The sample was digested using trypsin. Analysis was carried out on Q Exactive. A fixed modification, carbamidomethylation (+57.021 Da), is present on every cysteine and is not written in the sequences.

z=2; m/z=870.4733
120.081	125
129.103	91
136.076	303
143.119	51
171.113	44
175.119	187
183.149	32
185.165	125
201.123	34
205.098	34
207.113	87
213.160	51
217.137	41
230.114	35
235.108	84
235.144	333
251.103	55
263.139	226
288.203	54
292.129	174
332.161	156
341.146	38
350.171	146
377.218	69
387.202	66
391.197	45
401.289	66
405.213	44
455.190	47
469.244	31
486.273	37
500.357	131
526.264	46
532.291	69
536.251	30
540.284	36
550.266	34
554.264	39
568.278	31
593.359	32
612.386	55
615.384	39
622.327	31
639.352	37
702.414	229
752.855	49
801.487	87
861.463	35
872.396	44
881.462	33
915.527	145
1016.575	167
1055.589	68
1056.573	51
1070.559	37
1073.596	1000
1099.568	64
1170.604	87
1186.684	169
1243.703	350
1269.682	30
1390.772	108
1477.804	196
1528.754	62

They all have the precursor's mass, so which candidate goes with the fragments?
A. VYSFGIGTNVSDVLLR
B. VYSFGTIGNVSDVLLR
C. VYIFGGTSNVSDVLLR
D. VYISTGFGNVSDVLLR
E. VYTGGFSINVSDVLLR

Answer: A
The number of matched b and y ions is 17 for A, 15 for B, 10 for C, 11 for D and 10 for E.

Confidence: firm, 99%
Peaks accounted for:
120.081 imm(F)
136.076 imm(Y)
143.119 internal-GI-CO
171.113 internal-GI
175.119 y1+
205.098 internal-FG
207.113 internal-SF-CO
235.108 internal-SF
235.144 a2+
251.103 internal-YS
263.139 b2+
288.203 y2+
292.129 internal-SFG
332.161 b3-H2O+
350.171 b3+
401.289 y3+
405.213 internal-SFGI
455.190 internal-YSFG
500.357 y4+
526.264 a5+
536.251 b5-H2O+
554.264 b5+
615.384 y5+
702.414 y6+
801.487 y7+
861.463 precursor-H2O++
915.527 y8+
1016.575 y9+
1055.589 y10-H2O+
1056.573 y10-NH3+
1073.596 y10+
1186.684 y11+
1243.703 y12+
1390.772 y13+
1477.804 y14+
Likely also present: VIDGSVAADFTYEIIK (2+), giving b2+ 213.160, y9+ 1099.568, y10+ 1170.604, y11+ 1269.682, y14+ 1528.754